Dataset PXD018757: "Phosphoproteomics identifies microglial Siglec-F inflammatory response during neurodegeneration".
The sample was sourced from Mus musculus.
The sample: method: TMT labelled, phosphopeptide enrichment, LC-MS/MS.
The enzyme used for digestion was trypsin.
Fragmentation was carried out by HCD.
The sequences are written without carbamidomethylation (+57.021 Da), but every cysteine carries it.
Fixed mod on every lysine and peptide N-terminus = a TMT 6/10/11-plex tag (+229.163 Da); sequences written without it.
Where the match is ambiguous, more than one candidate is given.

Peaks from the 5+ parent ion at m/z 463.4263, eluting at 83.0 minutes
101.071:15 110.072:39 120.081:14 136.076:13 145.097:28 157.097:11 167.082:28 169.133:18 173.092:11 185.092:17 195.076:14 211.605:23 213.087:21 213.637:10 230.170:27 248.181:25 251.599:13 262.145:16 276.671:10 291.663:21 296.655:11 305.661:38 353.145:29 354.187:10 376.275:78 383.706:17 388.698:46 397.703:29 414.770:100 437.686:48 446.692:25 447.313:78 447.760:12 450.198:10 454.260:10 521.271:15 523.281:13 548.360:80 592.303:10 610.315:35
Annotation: y1 at 376.275; y2 at 447.313; y3 at 548.360; b2 at 454.260; b6++ at 446.692; b3-H3PO4 at 523.281; b3-H3PO4++ at 262.145; b4-H3PO4 at 610.315; b4-H3PO4++ at 305.661; b5-H3PO4++ at 354.187; b6-H3PO4++ at 397.703; b6-H2O++ at 437.686; int TA-CO at 145.097; int SP-CO at 157.097; int SP-H2O at 167.082; int TA at 173.092; int SP at 185.092; int PD at 213.087; imm(H) at 110.072; intact tag at 230.170
Shortlist:
#1 SHS[+79.9663]SPSLNPDAS[+79.9663]PVTAK: 65%
#2 SHSS[+79.9663]PSLNPDAS[+79.9663]PVTAK: 15%
#3 SHS[+79.9663]SPS[+79.9663]LNPDASPVTAK: 5%
Source protein: PH and SEC7 domain-containing protein 3 (Psd3, Q2PFD7); Position in protein: 998-1014; Taxon: Mus musculus; Measured neutral mass: 2312.095 Da